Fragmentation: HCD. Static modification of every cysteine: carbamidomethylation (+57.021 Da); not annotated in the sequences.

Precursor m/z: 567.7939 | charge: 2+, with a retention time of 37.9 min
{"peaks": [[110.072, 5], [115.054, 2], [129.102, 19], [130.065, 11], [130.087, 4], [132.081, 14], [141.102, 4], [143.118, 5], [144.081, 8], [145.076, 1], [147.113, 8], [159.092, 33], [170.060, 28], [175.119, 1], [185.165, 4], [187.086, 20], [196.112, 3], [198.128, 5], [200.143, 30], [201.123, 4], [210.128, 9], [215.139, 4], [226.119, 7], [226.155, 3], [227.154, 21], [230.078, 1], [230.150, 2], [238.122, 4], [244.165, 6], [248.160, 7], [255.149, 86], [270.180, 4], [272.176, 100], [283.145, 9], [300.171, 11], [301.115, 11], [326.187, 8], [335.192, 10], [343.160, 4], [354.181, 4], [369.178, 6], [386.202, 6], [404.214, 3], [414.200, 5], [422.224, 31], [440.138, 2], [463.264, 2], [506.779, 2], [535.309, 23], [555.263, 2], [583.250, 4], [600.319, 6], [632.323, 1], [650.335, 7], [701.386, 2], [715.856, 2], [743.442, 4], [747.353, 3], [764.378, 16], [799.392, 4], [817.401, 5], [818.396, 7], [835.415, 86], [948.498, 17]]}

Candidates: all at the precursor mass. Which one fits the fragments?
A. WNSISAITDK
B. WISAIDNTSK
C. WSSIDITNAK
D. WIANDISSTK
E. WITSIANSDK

Candidate D: WIANDISSTK.

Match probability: 99%
Assigned peaks:
y1	147.113
y2	248.160
y3	335.192
y4	422.224
y5	535.309
y6	650.335
y7	764.378
y8	835.415
y9	948.498
b2	300.171
y1-18	129.102
y1-17	130.087
y2-18	230.150
y4-18	404.214
y6-18	632.323
y7-17	747.353
y8-18	817.401
y8-17	818.396
b5-17	583.250
a2	272.176
internal IS	201.123
internal ND	230.078
internal AND	301.115
internal NDI	343.160
internal IAND	414.200
imm. W	159.092